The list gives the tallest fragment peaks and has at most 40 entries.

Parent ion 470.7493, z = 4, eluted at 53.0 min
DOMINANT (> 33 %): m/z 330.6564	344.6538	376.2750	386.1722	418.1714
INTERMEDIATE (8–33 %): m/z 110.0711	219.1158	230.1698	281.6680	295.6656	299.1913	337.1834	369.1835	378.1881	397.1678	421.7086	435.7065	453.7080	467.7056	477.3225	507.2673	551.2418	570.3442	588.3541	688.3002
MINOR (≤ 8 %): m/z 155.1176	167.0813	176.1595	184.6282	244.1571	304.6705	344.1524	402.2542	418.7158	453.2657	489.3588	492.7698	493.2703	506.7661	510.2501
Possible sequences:
* (+229.16)-S(+79.97)PGHM(+15.99)VILDQTK(+229.16): 99%
Calculated monoisotopic mass: 1878.9680 Da
Error: +0.0 ppm
Bonds covered: 7 of 11
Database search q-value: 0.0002
Taxon: Homo sapiens
Residues whose order the peaks leave open: P2-G3, I7-Q10
Peaks accounted for: 344.6538 -> b4^2 | 418.1714 -> b5^2 | 376.2750 -> y1 | 477.3225 -> y2 | 230.1698 -> whole tag | 110.0711 -> immonium H | 467.7056 -> b6^2 | 397.1678 -> b1 | 588.3541 -> y3-NH3 | 551.2418 -> b3 | 369.1835 -> b5-H3PO4^2 | 688.3002 -> b4 | 295.6656 -> b4-H3PO4^2 | 453.2657 -> b3-H3PO4 | 418.7158 -> b6-H3PO4^2

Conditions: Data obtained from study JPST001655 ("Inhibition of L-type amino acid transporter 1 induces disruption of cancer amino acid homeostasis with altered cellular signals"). The sample analysed here came from Homo sapiens. Experimental condition: material: biliary tract cancer cells; strain: KKU-213; time: 30 min; extract: Fe(III)-IMAC phosphopeptide enrichment. Digestion protease: trypsin. Acquisition was done on Q Exactive.